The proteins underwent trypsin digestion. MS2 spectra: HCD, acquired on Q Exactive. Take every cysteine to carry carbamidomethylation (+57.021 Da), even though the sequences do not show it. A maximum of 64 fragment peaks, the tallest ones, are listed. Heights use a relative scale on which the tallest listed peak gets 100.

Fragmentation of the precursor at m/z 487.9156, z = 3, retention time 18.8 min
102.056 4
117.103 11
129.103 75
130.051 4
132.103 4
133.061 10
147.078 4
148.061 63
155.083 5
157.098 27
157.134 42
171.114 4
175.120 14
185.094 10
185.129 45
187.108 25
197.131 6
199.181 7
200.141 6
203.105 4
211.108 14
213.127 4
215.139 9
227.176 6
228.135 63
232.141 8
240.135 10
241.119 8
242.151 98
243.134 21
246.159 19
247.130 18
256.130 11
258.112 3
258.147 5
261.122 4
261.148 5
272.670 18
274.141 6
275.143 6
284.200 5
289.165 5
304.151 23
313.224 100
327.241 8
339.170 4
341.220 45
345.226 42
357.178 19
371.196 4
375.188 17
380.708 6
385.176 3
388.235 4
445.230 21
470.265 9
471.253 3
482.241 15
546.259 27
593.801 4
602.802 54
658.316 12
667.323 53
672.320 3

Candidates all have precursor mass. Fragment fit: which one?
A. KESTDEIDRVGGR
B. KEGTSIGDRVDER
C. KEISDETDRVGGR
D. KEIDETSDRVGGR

Choose C, KEISDETDRVGGR.

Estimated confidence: 0.99
Marked peaks:
| m/z | ion |
|---|---|
| 102.056 | imm. E |
| 175.120 | y1 |
| 232.141 | y2 |
| 240.135 | b2-H2O |
| 241.119 | b2-NH3 |
| 258.147 | b2 |
| 272.670 | y5++ |
| 289.165 | y3 |
| 380.708 | y7++ |
| 388.235 | y4 |
| 445.230 | y8++ |
| 482.241 | parent-NH3+++ |
| 546.259 | y10++ |
| 593.801 | y11-H2O++ |
| 602.802 | y11++ |
| 658.316 | y12-H2O++ |
| 667.323 | y12++ |